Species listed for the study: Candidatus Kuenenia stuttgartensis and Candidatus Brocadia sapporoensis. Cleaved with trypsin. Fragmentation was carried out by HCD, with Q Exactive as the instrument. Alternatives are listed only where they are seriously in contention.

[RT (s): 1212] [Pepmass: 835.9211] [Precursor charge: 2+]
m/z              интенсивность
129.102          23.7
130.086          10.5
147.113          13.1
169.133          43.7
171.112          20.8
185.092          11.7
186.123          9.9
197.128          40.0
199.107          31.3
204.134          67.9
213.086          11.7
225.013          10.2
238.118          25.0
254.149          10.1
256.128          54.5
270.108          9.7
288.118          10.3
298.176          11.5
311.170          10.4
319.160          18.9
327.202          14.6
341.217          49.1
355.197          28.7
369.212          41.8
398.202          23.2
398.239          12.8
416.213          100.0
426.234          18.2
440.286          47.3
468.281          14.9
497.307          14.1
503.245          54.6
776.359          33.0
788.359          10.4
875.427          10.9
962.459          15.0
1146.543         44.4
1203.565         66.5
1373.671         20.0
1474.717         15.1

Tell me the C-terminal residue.
Lysine, i.e. K.

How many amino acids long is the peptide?
Residues: 17.

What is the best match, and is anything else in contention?
VPTGLGPSSVC(+57.02)LSPDGK
Conf.: 99%
Also possible: none in contention

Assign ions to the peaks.
129.102 = y1-H2O, 130.086 = y1-NH3, 147.113 = y1, 169.133 = a2, 171.112 = internal GL, 185.092 = internal PS, 186.123 = y2-H2O, 197.128 = b2, 199.107 = internal PT, 204.134 = y2, 213.086 = internal PD, 238.118 = internal PTG-H2O, 256.128 = internal PTG, 270.108 = internal PDG, 298.176 = b3, 319.160 = y3, 327.202 = a4, 355.197 = b4, 369.212 = internal PTGL, 398.202 = y4-H2O, 416.213 = y4, 426.234 = internal PTGLG, 440.286 = a5, 468.281 = b5, 503.245 = y5, 776.359 = y7, 875.427 = y8, 962.459 = y9, 1146.543 = y11, 1203.565 = y12, 1373.671 = y14, 1474.717 = y15

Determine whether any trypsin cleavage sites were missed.
Count: 0.